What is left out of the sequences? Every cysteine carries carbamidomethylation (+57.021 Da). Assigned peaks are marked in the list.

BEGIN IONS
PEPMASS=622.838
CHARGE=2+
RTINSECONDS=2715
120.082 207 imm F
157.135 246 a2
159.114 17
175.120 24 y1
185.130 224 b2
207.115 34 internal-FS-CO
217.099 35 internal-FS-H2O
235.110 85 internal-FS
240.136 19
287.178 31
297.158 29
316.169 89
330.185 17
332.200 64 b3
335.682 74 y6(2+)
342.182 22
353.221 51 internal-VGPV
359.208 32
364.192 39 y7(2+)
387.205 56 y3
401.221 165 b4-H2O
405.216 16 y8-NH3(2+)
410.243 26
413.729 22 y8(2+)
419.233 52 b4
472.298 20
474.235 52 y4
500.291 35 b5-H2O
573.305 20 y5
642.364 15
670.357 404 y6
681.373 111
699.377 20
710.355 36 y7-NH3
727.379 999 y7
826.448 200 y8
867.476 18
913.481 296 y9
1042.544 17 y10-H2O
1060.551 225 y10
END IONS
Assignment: AIFSVGPVSPN[Deamidated]R
Reliability: confident
Next best: nothing close
Calculated monoisotopic mass: 1243.6561 Da
Intensity explained: 89%
Protein: Leukocyte immunoglobulin-like receptor subfamily B member 2 (LILRB2, Q8N423)
Protein positions: 179-190
Protein's organism: Homo sapiens
Measured neutral mass: 1243.661 Da
Stretches of unproven order: A1-I2, P10-N11

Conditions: In terms of species, the sample is from Homo sapiens. The protease here was trypsin. Fragmentation used: HCD.